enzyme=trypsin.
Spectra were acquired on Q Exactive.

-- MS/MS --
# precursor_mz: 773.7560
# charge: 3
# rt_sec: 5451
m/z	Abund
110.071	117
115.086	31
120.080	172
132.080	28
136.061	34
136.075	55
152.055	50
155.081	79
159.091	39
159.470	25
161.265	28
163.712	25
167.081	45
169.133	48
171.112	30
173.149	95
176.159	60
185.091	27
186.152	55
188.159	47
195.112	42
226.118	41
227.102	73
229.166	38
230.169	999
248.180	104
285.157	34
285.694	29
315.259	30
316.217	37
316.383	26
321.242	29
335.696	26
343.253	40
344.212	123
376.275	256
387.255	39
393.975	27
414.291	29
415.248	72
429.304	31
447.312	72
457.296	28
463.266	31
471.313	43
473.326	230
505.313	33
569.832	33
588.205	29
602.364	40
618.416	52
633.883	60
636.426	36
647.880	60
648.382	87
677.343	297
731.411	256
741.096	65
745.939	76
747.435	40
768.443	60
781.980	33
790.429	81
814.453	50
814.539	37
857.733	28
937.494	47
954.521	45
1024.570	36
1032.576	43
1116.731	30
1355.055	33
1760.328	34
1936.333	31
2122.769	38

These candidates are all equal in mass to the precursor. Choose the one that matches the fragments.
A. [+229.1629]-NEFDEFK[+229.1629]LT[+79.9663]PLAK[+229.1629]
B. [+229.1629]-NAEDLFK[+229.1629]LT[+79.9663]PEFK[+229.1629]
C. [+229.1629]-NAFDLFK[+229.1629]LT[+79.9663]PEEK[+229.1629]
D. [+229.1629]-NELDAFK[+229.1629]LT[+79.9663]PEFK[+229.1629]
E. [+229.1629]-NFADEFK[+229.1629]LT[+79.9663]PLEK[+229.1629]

C
b and y ions matched: 3 for A, 3 for B, 9 for C, 2 for D and 4 for E.

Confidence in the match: 99%
Annotation: 120.080 Imm-F, 230.169 tag ion, 316.217 a1, 344.212 b1, 376.275 y1, 387.255 a2, 415.248 b2, 505.313 y2, 618.416 internal LFK[+229.1629], 647.880 b7++, 648.382 b7++ iso1, 677.343 b4, 731.411 y4, 741.096 parent-H3PO4+++, 745.939 b9-H3PO4++, 790.429 b5, 814.453 y5-H3PO4, 937.494 b6